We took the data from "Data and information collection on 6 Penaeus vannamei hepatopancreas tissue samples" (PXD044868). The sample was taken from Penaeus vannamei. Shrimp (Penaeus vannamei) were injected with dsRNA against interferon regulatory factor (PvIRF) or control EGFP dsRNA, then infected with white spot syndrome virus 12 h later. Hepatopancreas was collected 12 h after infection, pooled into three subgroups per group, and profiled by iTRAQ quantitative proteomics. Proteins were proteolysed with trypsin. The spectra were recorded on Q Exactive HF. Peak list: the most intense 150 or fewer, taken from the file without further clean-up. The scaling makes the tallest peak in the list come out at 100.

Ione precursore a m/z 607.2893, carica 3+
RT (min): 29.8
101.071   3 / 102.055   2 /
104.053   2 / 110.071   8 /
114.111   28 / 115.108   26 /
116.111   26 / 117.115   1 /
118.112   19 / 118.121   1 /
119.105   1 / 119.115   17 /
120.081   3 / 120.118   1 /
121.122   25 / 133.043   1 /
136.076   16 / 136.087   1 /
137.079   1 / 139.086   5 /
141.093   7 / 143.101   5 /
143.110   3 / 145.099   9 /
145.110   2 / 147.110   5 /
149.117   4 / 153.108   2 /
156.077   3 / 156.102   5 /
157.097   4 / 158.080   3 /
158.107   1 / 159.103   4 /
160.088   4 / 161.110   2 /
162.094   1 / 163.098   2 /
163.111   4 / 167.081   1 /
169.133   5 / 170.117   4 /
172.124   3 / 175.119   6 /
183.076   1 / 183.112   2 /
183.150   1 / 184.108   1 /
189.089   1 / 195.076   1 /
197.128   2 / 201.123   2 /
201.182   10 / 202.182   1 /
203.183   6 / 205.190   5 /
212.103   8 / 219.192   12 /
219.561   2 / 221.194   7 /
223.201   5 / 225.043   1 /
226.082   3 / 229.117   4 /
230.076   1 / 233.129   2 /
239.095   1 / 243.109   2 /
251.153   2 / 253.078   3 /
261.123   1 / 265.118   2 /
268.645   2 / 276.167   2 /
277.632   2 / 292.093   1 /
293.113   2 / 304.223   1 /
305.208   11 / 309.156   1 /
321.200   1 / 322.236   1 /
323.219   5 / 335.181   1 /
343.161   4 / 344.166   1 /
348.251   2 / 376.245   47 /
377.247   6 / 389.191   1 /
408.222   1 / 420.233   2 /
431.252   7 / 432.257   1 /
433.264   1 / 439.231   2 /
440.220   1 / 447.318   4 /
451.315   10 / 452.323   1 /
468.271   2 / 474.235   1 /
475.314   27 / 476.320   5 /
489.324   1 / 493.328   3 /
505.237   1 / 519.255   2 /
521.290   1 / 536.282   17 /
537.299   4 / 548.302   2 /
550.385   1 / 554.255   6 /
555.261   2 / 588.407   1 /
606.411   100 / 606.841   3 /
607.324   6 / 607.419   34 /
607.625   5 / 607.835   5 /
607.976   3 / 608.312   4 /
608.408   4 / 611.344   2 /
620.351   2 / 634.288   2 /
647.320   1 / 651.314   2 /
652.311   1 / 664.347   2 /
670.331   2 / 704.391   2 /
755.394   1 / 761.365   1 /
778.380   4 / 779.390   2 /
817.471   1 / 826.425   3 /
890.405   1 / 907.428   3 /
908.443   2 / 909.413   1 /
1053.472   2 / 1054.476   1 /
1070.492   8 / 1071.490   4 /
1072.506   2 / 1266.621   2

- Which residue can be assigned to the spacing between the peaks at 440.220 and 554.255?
  The observed gap, 114.035, agrees with the residue mass of asparagine (N), 114.043.

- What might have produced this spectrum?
  IDNPNPVYENQPYTR - near certain, 99%

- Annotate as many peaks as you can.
  101.07 imm Q | 102.06 imm E | 114.11 reporter | 115.11 reporter | 116.11 reporter | 117.12 reporter | 118.11 reporter | 118.12 reporter | 119.11 reporter | 119.12 reporter | 120.12 reporter | 121.12 reporter | 136.08 imm Y | 137.08 imm Y M+1 | 175.12 y1 | 201.12 a2 | 229.12 b2 | 268.65 y4^2 | 276.17 y2 | 309.16 PNP internal | 343.16 b3 | 344.17 b3 M+1 | 408.22 PNPV internal | 439.23 y3 | 440.22 b4 | 474.24 NPVY internal | 519.26 y4-NH3 | 536.28 y4 | 554.26 b5 | 555.26 b5 M+1 | 634.29 b6-NH3 | 647.32 y5-NH3 | 651.31 b6 | 664.35 y5 | 761.37 y6-NH3 | 778.38 y6 | 890.41 y7-NH3 | 907.43 y7 | 1053.47 y8-NH3 | 1054.48 y8-NH3 M+1 | 1070.49 y8 | 1071.49 y8 M+1 | 1266.62 y10

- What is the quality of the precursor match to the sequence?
  Compared with the calculated m/z (607.2918), the error amounts to -4.2 ppm.

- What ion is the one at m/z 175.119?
  That peak, m/z 175.119, is y1: the last residue (R), charge 1+.